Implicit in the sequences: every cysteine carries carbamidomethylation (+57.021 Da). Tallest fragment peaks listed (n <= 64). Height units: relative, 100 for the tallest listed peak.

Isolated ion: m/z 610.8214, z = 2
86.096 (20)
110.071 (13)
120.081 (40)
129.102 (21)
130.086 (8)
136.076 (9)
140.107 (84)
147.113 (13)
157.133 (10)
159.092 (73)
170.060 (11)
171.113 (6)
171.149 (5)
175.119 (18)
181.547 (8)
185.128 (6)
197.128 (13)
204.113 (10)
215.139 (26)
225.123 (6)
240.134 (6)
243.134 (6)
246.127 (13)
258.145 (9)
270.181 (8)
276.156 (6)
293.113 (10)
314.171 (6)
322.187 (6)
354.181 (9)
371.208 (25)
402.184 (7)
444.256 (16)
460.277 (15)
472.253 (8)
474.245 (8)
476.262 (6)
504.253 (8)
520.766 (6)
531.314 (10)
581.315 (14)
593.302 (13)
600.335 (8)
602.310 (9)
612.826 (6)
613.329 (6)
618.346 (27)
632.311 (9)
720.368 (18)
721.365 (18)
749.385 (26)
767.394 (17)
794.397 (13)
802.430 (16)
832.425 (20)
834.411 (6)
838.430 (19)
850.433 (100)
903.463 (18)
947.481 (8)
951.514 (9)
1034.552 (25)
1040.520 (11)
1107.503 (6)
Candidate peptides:
  WK[Propionyl]TMSAK[Propionyl]EK	90%
Chemical formula: C55H89N13O16S
Calculated mass: 1219.6271 Da
Share of listed intensity explained: 43%
Bonds covered: 8 of 8
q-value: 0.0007
Stretches of unproven order: none
Identified fragments: 129.102 is y1-H2O; 130.086 is y1-NH3; 147.113 is y1; 159.092 is W immonium; 258.145 is y2-H2O; 276.156 is y2; 314.171 is int. K[Propionyl]E; 354.181 is b2-NH3; 371.208 is b2; 444.256 is a3; 460.277 is y3; 472.253 is b3; 531.314 is y4; 600.335 is y5-H2O; 602.310 is parent-NH3^2+; 618.346 is y5; 749.385 is y6; 832.425 is y7-H2O; 850.433 is y7; 1034.552 is y8

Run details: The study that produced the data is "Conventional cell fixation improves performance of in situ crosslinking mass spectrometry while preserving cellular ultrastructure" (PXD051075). Species listed for the study: Escherichia coli and Homo sapiens. Experimental condition: strain: A549; material: cells; treatment: no fixation; dose: 1 mM labeling reagent; time: 30 min labeling; medium: Ham's F-12K with 10% FBS. The peptides come from proteins digested with trypsin. Instrument and fragmentation method: Orbitrap Eclipse, HCD.